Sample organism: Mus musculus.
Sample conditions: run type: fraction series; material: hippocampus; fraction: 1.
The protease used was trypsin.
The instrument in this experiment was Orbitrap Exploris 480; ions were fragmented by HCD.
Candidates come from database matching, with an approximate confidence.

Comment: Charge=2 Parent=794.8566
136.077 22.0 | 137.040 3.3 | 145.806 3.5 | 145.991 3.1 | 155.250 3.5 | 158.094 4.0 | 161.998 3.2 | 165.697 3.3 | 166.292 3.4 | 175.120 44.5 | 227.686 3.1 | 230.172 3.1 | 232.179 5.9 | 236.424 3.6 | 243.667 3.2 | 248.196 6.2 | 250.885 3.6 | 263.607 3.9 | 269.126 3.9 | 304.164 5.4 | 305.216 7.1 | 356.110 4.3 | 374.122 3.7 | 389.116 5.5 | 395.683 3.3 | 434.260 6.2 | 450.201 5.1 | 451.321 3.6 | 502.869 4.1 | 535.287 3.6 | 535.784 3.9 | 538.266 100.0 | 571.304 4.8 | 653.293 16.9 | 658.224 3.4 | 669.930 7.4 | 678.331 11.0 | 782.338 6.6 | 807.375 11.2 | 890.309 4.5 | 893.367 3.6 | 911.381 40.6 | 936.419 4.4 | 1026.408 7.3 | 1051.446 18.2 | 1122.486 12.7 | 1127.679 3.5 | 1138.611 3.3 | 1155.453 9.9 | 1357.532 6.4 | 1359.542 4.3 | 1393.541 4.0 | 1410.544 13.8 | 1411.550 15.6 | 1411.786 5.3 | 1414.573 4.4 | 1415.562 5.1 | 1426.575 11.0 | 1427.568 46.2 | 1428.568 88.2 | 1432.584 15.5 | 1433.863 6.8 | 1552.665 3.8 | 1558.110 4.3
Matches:
* [+304.2071]-EEDEEDAYER, probability 0.99
Monoisotopic mass: 1587.6861 Da
Explained intensity: 50%
Backbone bonds with an ion: 9 of 9
Species: Mus musculus
Measured neutral mass: 1587.699 Da
Peak identities: 136.077: immonium Y, 158.094: y1-NH3, 175.120: y1, 304.164: y2, 305.216: whole tag, 356.110: internal EDE-H2O, 374.122: internal EDE, 434.260: b1, 450.201: y3-NH3, 538.266: y4, 653.293: y5, 678.331: b3, 782.338: y6, 807.375: b4, 893.367: y7-H2O, 911.381: y7, 936.419: b5, 1026.408: y8, 1051.446: b6, 1122.486: b7, 1155.453: y9